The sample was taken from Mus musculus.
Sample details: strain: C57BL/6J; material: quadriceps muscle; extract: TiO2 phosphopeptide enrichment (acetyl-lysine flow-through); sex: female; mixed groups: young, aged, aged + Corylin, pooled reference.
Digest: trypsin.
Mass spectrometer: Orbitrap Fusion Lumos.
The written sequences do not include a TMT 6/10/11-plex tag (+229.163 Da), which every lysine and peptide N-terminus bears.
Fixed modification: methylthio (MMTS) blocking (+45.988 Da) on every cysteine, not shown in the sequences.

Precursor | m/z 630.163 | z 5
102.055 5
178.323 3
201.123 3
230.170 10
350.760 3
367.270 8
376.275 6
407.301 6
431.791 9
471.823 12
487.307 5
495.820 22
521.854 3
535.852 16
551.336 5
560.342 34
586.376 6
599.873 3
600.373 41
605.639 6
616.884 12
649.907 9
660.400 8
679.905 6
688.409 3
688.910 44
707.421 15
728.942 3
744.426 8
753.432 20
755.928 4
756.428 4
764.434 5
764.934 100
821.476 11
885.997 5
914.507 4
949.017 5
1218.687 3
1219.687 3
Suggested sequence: IKLEQQ[Deamidated]VDDLEGSLEQEKK 0.95
Explained intensity: 92% | Residues whose order the peaks leave open: I1-K2
Matched peaks: {"E immonium": 102.055, "internal-SL": 201.123, "whole tag": 230.170, "b2 2+": 350.760, "y2 2+": 367.270, "y1": 376.275, "b3 2+": 407.301, "y3 2+": 431.791, "b4 2+": 471.823, "y4-NH3 2+": 487.307, "y4 2+": 495.820, "b5 2+": 535.852, "y5-H2O 2+": 551.336, "y5 2+": 560.342, "b6 2+": 600.373, "y6 2+": 616.884, "b7 2+": 649.907, "y7 2+": 660.400, "y8-H2O 2+": 679.905, "y8 2+": 688.910, "b8 2+": 707.421, "y9-H2O 2+": 744.426, "y9 2+": 753.432, "b9-H2O 2+": 755.928, "b9-NH3 2+": 756.428, "b9 2+": 764.934, "b10 2+": 821.476, "b11 2+": 885.997, "b12 2+": 914.507, "b13-H2O 2+": 949.017}